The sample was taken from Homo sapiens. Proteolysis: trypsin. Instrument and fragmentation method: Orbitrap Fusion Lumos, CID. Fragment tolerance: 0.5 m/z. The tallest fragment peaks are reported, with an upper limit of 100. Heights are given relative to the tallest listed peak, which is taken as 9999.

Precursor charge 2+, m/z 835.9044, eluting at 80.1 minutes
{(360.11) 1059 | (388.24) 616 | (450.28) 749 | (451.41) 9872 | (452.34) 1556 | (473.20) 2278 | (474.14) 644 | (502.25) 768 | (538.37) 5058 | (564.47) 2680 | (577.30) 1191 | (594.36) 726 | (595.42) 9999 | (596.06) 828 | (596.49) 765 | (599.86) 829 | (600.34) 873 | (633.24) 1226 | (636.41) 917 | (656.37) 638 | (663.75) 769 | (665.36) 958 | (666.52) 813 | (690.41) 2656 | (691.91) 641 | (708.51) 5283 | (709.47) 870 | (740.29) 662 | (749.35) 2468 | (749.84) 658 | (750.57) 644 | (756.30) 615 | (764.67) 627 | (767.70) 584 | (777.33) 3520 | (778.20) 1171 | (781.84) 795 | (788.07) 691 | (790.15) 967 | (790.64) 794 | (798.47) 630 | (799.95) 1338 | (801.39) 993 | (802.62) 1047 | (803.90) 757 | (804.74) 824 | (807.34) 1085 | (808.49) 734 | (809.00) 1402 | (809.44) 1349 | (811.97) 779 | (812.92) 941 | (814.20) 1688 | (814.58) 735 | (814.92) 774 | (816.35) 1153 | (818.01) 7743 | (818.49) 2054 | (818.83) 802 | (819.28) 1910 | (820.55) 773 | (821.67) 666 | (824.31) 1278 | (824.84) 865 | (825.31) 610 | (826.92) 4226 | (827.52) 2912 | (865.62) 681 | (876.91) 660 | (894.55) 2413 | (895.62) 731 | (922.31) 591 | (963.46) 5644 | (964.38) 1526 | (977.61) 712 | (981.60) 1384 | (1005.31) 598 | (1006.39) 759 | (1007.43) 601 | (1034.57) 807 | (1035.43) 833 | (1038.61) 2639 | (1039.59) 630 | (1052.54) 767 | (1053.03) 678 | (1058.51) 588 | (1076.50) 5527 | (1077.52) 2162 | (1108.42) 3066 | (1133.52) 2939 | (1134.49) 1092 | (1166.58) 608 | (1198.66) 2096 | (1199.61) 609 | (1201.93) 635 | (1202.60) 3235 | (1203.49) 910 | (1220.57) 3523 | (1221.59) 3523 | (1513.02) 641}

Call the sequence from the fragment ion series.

The uncharged mass of the precursor at m/z 835.9044 (2+) is 1669.794 Da.

Take water plus a proton (19.018) as the start and read the y series from the C-terminus:
y1 451.41: +432.39 = K(+304.21)
y2 538.37: +86.96 = S
y3 595.42: +57.05 = G
y4 708.51: +113.09 = L/I
y(n) 894.55: +186.04 = a gap that fits W, or A + D, or E + G, or S + V (order open)
y(n) 981.60: +87.05 = S
y(n) 1038.61: +57.01 = G
y(n) 1198.66: +160.05 = C(+57.02)
From the last y ion up to MH+: 472.14 = an unresolved gap

b series, N-terminal residue first, counted from a proton (1.007):
b(n) 360.11: +359.10 = an unresolved gap
b(n) 473.20: +113.09 = L/I
b(n) 633.24: +160.04 = C(+57.02)
b(n) 777.33: +144.09 = a gap that fits G + S (order open)
b(n) 963.46: +186.13 = a gap that fits W, or A + D, or E + G, or S + V (order open)
b(n) 1076.50: +113.04 = L/I
b(n) 1133.52: +57.02 = G
b(n) 1220.57: +87.05 = S
(MH+ - H2O) less the final b ion: 432.22 = K(+304.21)

These steps get as far as [359.10]LC[+57.0215]GS[186.13]LGSK[+304.2071], leaving the gaps open. L is written for L/I.

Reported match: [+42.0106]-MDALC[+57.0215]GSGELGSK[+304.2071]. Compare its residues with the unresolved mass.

359.10: [+42.0106]-MDA, 359.115 by calculation
186.13: GE, 186.064 by calculation
The whole peptide comes to 1669.798 Da, against 1669.794 measured.

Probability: 0.99
Ion assignments: 451.41 -> y1; 538.37 -> y2; 595.42 -> y3; 708.51 -> y4; 894.55 -> y6; 981.60 -> y7; 1038.61 -> y8; 1198.66 -> y9; 599.86 -> y9++; 656.37 -> y10++; 691.91 -> y11++; 360.11 -> b3; 473.20 -> b4; 633.24 -> b5; 777.33 -> b7; 963.46 -> b9; 1076.50 -> b10; 1133.52 -> b11; 1220.57 -> b12; 820.55 -> y5-NH3; 816.35 -> b8-H2O; 1058.51 -> b10-H2O; 1202.60 -> b12-H2O; 690.41 -> b6 or y4-H2O; 749.35 -> a7 or y12++; 826.92 -> precursor-H2O++; 452.34 -> y1 13C; 474.14 -> b4 13C; 709.47 -> y4 13C; 778.20 -> b7 13C; 895.62 -> y6 13C; 964.38 -> b9 13C; 1039.59 -> y8 13C; 1077.52 -> b10 13C; 1134.49 -> b11 13C; 1199.61 -> y9 13C; 1203.49 -> b12-H2O 13C